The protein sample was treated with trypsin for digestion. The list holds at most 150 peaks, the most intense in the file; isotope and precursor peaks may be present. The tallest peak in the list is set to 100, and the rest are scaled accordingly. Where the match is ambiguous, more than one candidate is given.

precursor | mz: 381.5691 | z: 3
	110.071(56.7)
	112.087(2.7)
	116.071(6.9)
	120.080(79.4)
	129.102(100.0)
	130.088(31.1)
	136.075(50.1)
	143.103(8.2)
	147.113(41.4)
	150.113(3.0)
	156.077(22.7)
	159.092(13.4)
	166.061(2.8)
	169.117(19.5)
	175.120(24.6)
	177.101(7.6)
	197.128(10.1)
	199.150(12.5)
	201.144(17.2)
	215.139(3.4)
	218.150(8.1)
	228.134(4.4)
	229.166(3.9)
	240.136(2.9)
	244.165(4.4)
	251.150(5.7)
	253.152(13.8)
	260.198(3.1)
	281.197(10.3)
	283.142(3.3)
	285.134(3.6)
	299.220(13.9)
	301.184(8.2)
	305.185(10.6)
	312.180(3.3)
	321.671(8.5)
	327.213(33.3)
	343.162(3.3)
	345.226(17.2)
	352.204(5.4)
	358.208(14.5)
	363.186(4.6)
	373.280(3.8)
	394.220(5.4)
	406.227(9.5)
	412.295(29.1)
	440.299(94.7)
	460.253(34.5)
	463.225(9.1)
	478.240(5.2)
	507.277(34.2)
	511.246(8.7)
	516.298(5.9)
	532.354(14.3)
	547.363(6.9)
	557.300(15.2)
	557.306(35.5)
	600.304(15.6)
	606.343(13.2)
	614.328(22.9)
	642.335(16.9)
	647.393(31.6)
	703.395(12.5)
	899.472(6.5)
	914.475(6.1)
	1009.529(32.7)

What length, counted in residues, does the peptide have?
11 amino acid residues.

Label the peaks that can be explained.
{"147.113": "y1", "218.150": "y2", "305.185": "y3", "406.227": "y4", "507.277": "y5", "606.343": "y6", "703.395": "y7", "352.204": "y7++", "327.213": "b3", "440.299": "b4", "129.102": "y1-H2O", "130.088": "y1-NH3", "299.220": "a3", "112.087": "R-NH3 immonium"}

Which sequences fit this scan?
1. RGILPVTTSAK (confidence 0.99)

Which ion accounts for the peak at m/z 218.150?
mz=218.150; ion=y2; description=the last 2 residues (AK), charge 1+

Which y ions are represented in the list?
y1, y2, y3, y4, y5, y6 and y7.

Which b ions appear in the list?
b3 and b4.

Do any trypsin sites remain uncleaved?
1: after R1.